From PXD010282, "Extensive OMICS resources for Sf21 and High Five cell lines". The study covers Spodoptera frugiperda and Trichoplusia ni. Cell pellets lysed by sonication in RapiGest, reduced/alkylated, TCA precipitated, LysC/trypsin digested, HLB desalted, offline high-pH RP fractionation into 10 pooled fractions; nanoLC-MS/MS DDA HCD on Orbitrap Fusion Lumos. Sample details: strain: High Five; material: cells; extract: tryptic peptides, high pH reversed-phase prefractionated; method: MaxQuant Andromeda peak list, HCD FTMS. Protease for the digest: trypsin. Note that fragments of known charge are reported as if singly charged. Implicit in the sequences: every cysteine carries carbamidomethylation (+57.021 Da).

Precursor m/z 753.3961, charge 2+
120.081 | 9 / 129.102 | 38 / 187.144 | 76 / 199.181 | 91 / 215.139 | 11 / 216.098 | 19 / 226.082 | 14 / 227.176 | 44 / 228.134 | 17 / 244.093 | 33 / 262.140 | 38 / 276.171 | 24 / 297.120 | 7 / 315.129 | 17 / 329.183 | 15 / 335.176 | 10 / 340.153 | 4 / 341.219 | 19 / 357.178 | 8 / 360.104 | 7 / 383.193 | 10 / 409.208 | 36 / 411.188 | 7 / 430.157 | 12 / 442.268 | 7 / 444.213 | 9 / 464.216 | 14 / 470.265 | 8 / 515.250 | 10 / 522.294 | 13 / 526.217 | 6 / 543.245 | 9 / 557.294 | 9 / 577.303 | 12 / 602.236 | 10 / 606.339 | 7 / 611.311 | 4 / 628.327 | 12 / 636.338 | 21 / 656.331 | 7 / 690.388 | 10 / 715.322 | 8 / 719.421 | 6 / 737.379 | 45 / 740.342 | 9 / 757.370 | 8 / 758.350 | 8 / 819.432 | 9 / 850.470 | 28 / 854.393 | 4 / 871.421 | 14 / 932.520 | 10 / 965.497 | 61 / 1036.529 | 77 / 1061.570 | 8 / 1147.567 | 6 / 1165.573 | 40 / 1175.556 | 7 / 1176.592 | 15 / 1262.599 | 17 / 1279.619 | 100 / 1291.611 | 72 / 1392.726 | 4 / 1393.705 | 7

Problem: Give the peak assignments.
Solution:
* 262.140 = y2
* 409.208 = y3
* 522.294 = y4
* 636.338 = y5
* 737.379 = y6
* 850.470 = y7
* 965.497 = y8
* 1036.529 = y9
* 1165.573 = y10
* 1279.619 = y11
* 227.176 = b2
* 341.219 = b3
* 470.265 = b4
* 656.331 = b6
* 1147.567 = y10-H2O
* 1262.599 = y11-NH3
* 199.181 = a2
* 442.268 = a4
* 628.327 = a6
* 187.144 = internal IT-CO
* 215.139 = internal IT
* 216.098 = internal TN
* 226.082 = internal NE-H2O
* 228.134 = internal LN
* 244.093 = internal NE
* 276.171 = internal FK
* 297.120 = internal NEA-H2O
* 315.129 = internal NEA
* 329.183 = internal ITN
* 357.178 = internal LNE
* 430.157 = internal NEAD
* 444.213 = internal DITN
* 120.081 = immonium F

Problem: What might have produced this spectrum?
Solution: LLNEADITNIFKD (very high)

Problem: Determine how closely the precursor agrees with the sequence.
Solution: The m/z calculates to 753.3959, so the error is +0.2 ppm.

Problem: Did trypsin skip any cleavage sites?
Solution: 1, after K12.

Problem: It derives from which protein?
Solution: Small ribosomal subunit protein mS23 (LOC113491881, A0A7E5V9B4, Trichoplusia ni), residues 145 to 157.